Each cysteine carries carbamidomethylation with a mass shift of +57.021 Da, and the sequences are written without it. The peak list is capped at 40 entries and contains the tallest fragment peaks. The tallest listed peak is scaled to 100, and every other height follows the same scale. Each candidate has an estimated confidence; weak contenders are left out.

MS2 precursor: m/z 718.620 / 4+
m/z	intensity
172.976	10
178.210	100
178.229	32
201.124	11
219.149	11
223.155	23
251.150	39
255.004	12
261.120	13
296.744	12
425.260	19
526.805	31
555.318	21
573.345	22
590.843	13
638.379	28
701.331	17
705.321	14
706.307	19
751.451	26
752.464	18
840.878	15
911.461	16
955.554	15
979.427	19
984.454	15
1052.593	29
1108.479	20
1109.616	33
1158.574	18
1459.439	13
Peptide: HLPDNECIEK[GG]VEIAGPGFINVHLR (prob. 90%)
Molecular formula: C126H199N37O38S | Calculated monoisotopic mass: 2870.4497 Da | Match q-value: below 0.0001 | Protein: Arginine--tRNA ligase, cytoplasmic (RARS1, P54136) | Location: 144-167 | Species: Homo sapiens | Observed mass: 2870.451 Da
Assignments:
223.155	a2
251.150	b2
425.260	y3
526.805	y9(2+)
555.318	y10(2+)
590.843	y11(2+)
638.379	y5
706.307	b6
751.451	y6
955.554	y8
979.427	b8
1052.593	y9
1108.479	b9
1109.616	y10

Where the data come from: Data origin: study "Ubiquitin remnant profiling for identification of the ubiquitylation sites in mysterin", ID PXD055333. Organism(s): Homo sapiens. The sample: strain: HEK293T; material: cells; genotype: mysterin RING finger mutant (H4014N) overexpression; extract: K-ε-GG ubiquitin remnant peptide enrichment. Peptides were generated by digestion with trypsin. MS2 spectra: HCD, acquired on Orbitrap Fusion Lumos.